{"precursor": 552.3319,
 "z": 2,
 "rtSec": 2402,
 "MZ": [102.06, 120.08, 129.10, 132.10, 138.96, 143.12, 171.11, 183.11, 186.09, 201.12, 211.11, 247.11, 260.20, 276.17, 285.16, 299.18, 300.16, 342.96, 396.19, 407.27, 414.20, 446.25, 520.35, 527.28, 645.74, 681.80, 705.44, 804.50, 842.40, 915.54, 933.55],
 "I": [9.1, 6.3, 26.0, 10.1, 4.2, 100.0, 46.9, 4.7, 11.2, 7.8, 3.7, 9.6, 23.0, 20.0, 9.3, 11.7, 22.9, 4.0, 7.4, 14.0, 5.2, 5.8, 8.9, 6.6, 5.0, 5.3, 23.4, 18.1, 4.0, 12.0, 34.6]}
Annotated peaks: 143.12 a2 | 171.11 b2 | 933.55 y8 | 705.44 y6 | 260.20 y2 | 300.16 b3 | 276.17 int. FK | 804.50 y7 | 407.27 y3 | 915.54 y8-H2O | 299.18 int. GQI | 186.09 int. GQ | 132.10 y1 | 285.16 int. VGQ | 102.06 immonium E | 520.35 y4 | 120.08 immonium F | 414.20 int. EVGQ
Top hit: GIEVGQIFKL
Estimated probability: 0.99
Mods: none; Molecular formula: C52H86N12O14; Theoretical neutral mass: 1102.6386 Da; Share of listed intensity explained: 80%; Bonds covered: 7 of 9; Observed mass: 1102.649 Da; Specificity: one end was not made by the enzyme; Stretches of unproven order: G1-I2, G5-Q6

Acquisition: The sample was obtained from Desulfofundulus sp. TPOSR. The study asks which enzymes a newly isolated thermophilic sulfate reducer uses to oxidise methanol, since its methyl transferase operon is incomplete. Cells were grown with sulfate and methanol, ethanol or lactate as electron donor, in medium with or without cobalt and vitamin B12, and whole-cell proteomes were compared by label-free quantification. Recorded for this sample: strain: TPOSR (DSM 110707); genome: GCF_011393055.1; material: cells; treatment: methanol (20 mM) as electron donor; time: mid-exponential phase. enzyme=trypsin. Spectra were acquired by HCD fragmentation; the instrument was Orbitrap Exploris 480.